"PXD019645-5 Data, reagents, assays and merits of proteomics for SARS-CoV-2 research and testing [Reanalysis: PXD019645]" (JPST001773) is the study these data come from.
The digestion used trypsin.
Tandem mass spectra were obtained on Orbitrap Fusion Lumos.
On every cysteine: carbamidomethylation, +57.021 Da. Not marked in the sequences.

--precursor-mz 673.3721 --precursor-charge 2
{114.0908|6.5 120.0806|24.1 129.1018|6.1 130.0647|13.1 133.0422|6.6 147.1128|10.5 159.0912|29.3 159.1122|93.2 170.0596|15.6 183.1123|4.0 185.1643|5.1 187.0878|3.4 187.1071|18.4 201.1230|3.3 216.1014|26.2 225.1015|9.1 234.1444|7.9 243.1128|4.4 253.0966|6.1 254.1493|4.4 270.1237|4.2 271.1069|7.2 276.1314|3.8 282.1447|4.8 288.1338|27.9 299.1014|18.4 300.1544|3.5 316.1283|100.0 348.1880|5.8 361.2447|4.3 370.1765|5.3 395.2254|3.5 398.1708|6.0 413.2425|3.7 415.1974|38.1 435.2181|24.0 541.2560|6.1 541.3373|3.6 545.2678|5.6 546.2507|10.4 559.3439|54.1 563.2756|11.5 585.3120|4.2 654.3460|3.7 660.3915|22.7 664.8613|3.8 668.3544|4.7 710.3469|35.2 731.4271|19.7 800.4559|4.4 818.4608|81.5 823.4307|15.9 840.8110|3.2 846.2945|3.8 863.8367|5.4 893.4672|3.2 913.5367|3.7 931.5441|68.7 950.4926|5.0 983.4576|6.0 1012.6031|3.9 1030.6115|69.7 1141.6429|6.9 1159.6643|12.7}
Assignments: y1 +K 147.1128 | y3 +TI 361.2447 | y5 +PT 559.3439 | y6 +T 660.3915 | y7 +A 731.4271 | y8 +S 818.4608 | y9 +L 931.5441 | y10 +V 1030.6115 | y11 +E 1159.6643 | b2 +WE 316.1283 | b3 +V 415.1974 | y1-H2O 129.1018 | y5-H2O 541.3373 | y8-H2O 800.4559 | y9-H2O 913.5367 | y10-H2O 1012.6031 | y11-H2O 1141.6429 | a2 288.1338 | precursor-NH3++ 664.8613 | internal LS-H2O 183.1123 | internal LS 201.1230 | internal TPT-H2O 282.1447 | internal TPT 300.1544 | immonium W 159.0912
First choice: WEVLSATPTTIK - confident, 99%
Molecular formula: C62H100N14O19 | Intensity explained: 57% | Cleavages seen: 9 of 11 | Measured neutral mass: 1344.730 Da